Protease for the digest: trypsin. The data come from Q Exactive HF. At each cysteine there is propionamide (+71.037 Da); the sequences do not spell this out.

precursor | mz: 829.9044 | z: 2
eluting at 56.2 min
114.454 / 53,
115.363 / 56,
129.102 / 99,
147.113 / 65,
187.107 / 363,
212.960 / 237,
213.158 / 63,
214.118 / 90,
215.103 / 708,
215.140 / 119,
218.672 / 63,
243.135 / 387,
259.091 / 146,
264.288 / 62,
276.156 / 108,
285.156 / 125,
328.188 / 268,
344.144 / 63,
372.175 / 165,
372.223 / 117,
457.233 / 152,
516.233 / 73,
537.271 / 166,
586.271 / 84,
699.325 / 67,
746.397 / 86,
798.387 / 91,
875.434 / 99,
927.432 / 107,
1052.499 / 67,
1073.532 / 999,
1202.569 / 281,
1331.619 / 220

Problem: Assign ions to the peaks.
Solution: {"y1": 147.113, "y2": 276.156, "y6": 746.397, "y7": 875.434, "y9": 1073.532, "y9++": 537.271, "y10": 1202.569, "y11": 1331.619, "b2": 215.103, "b3": 328.188, "b4": 457.233, "b5": 586.271, "y1-H2O": 129.102, "a2": 187.107, "int. VL": 213.158, "int. LE-CO": 215.140, "int. LE": 243.135, "int. EE": 259.091, "int. LEE": 372.175}

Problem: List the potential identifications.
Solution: DVLEEPTEEELVEK
P(correct): 99%

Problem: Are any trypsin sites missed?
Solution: Zero missed sites.

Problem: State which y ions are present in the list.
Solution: y1, y2, y6, y7, y9, y10 and y11.

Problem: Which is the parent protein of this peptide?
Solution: Two pore channel protein 2 (TPCN2, A0AAA9RWF0), residues 791 to 804.

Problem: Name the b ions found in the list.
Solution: b2, b3, b4 and b5.